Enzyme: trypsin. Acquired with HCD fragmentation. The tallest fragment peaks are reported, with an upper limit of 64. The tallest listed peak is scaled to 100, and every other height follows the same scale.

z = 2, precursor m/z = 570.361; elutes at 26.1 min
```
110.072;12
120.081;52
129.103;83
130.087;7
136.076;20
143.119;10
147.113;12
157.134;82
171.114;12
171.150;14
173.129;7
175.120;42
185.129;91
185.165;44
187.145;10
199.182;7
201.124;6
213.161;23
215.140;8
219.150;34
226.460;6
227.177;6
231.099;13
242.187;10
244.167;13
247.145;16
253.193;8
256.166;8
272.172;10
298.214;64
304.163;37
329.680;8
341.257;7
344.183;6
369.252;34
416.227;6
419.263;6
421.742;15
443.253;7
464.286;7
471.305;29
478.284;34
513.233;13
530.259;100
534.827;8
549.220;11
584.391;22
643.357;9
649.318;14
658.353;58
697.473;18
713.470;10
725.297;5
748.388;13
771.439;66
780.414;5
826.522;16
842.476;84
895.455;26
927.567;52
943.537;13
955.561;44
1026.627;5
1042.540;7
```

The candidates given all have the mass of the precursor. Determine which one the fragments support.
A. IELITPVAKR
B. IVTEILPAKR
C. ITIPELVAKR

Candidate B: IVTEILPAKR.

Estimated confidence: high
Peaks accounted for:
175.120 → y1
185.165 → a2
213.161 → b2
443.253 → b4
464.286 → y8++
471.305 → y4
584.391 → y5
697.473 → y6
826.522 → y7
927.567 → y8
1026.627 → y9
Probably mixed in: ALLALKPEER (2+, m/z 570.34): b2 185.129, b3 298.214, y2 304.163, b4 369.252, y4 530.259, y5 658.353, y6 771.439, y7 842.476, y8 955.561